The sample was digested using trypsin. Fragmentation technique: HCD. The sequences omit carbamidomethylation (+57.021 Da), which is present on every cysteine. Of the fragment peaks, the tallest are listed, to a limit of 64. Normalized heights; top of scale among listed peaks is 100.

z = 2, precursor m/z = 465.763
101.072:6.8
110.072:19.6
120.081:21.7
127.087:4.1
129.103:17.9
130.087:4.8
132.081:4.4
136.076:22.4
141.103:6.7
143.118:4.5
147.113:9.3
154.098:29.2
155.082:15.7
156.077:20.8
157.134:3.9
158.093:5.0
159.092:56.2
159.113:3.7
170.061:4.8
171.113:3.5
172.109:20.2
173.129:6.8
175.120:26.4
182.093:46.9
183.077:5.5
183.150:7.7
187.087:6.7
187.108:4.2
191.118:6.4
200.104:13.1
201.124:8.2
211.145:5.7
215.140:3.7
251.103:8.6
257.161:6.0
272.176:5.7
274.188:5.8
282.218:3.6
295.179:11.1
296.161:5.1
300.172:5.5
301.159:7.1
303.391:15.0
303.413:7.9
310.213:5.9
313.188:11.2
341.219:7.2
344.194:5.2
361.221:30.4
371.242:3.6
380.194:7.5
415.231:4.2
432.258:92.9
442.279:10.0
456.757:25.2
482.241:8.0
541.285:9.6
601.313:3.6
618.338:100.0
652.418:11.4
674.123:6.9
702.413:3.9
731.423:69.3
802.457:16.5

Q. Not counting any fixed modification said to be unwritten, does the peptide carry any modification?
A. Modifications to report: none.

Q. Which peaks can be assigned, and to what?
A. 175.120: y1+ +R; 274.188: y2+ +V; 361.221: y3+ +S; 432.258: y4+ +A; 618.338: y5+ +W; 731.423: y6+ +L; 802.457: y7+ +A; 200.104: b2+ +QA; 313.188: b3+ +L; 158.093: y1-NH3+; 257.161: y2-NH3+; 344.194: y3-NH3+; 415.231: y4-NH3+; 601.313: y5-NH3+; 301.159: y5-NH3++; 182.093: b2-H2O+; 183.077: b2-NH3+; 295.179: b3-H2O+; 296.161: b3-NH3+; 482.241: b4-NH3+; 101.072: a1+; 172.109: a2+; 456.757: p-H2O++; 159.113: int. SV-CO; 187.108: int. SV; 272.176: int. LW-CO; 300.172: int. LW; 159.092: Imm-W

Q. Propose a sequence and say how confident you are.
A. QALWASVR (99%)

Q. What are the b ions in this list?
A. b2 and b3.

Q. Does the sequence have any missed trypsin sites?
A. Missed cleavages: none.

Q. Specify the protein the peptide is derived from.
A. MICOS complex subunit Mic60 (Mitofilin, P91928), residues 551 to 558.